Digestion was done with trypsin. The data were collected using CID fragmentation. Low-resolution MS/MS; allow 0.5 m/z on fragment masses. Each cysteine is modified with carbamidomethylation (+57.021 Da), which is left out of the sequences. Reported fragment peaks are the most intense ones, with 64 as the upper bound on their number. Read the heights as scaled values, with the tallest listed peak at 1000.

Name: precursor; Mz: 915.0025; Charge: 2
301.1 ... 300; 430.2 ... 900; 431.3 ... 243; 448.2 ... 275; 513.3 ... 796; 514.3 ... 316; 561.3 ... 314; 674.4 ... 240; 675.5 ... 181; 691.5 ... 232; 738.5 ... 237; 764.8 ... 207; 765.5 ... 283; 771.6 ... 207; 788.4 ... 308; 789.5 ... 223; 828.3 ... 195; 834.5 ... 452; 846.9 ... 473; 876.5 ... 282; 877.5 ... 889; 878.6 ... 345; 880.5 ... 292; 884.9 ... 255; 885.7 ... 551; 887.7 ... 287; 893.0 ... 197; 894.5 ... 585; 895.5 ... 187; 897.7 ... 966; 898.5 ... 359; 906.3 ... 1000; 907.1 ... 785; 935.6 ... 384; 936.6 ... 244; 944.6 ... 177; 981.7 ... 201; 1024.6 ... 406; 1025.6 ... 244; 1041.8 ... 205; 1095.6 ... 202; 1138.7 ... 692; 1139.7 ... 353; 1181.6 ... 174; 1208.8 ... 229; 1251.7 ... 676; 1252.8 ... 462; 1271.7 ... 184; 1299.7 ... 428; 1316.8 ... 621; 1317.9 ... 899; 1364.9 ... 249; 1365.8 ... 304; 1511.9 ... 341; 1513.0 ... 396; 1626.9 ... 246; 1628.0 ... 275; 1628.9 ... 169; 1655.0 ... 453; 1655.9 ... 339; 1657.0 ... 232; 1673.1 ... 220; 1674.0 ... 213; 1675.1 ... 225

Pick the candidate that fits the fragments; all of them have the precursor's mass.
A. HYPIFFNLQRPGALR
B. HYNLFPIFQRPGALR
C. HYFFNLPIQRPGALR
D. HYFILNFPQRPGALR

Selected: D, HYFILNFPQRPGALR.

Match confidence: 99%
Fragment matches:
b2	301.1
b3-H2O	430.2
b3-H2O iso1	431.3
b3	448.2
y5	513.3
y5 iso1	514.3
b4	561.3
b5	674.4
y12++	691.5
b6-NH3 or b13++	771.6
b6	788.4
b14++	828.3
y14++	846.9
y8-H2O	876.5
y8	894.5
y8 iso1	895.5
parent-H2O++	906.3
b7	935.6
b7 iso1	936.6
y9	1041.8
b10	1316.8
y12-NH3	1364.9
a14	1626.9
b14	1655.0
b14 iso1	1655.9